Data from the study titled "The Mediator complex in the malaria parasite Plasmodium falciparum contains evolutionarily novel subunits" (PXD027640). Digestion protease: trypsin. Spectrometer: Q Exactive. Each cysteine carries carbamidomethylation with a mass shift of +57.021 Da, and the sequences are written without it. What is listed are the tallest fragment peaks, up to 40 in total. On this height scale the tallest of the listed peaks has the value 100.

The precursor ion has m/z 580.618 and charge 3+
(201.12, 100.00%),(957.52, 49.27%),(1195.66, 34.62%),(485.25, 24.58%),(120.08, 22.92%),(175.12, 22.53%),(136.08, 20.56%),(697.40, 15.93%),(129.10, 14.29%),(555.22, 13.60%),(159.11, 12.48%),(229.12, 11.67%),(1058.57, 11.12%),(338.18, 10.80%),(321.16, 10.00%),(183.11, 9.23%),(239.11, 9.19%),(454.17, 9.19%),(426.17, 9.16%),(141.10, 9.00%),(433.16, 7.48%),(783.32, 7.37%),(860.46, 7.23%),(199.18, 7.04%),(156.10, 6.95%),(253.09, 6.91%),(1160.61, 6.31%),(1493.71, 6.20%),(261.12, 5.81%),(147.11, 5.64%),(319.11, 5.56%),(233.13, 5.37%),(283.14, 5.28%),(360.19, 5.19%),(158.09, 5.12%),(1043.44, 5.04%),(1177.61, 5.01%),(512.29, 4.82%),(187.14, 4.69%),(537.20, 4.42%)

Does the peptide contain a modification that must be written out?
No, none.

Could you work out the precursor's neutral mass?
First m/z − 1.00728, then × 3: 1738.832 Da.

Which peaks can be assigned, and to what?
y1 +R = 175.12, y2 +Y = 338.18, y3 +F = 485.25, y5 +VL = 697.40, y6 +Y = 860.46, y7 +P = 957.52, y8 +T = 1058.57, b2 +DL = 229.12, b7 = 783.32, b9 +PY = 1043.44, y1-17 = 158.09, y2-17 = 321.16, y9-18 = 1177.61, y12-18 = 1493.71, a2 = 201.12, int PY-28 = 233.13, int HT = 239.11, int DH = 253.09, int PY = 261.12, int PYV = 360.19, int SNDH = 454.17, F immonium = 120.08, Y immonium = 136.08

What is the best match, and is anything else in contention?
DLSNDHTPYVLFYR
Est. probability: 0.99

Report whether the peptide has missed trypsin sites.
Zero missed sites.

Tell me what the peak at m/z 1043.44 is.
The ion observed at m/z 1043.44 is b9. It represents the first 9 residues (DLSNDHTPY), charge 1+.

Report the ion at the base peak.
That's a2 at m/z 201.12, in other words the first 2 residues (DL), charge 1+, minus CO.